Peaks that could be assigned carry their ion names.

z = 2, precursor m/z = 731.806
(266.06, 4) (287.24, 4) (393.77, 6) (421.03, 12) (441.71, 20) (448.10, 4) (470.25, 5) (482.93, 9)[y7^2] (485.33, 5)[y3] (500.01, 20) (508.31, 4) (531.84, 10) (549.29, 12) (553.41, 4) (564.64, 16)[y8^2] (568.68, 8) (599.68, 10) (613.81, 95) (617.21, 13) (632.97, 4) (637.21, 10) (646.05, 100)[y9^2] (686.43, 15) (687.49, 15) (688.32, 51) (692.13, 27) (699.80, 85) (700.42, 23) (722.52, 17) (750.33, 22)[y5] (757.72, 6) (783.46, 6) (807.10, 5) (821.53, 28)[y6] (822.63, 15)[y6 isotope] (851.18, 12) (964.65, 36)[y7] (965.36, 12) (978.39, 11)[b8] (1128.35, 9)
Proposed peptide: GDYYE(+14.02)AHQM(+15.99)YR
Probability correct: 90%
PTMs: methylation on E5 and oxidation on M9
Chemical formula: C64H87N17O21S
Protein: Golgi to ER traffic protein 4 homolog (GET4, Q7L5D6)
Precursor neutral mass: 1461.597 Da
Order taken from the database: G1-D2, H7-Q8, M9-R11

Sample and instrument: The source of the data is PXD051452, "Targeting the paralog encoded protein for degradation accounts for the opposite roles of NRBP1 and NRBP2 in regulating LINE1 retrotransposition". Species of origin: Homo sapiens. Conditions of this sample: strain: MCF-7; material: cells; extract: immunoprecipitate, in-gel trypsin digest. The digestion used trypsin. MS2 resolution: low (0.5 m/z tolerance).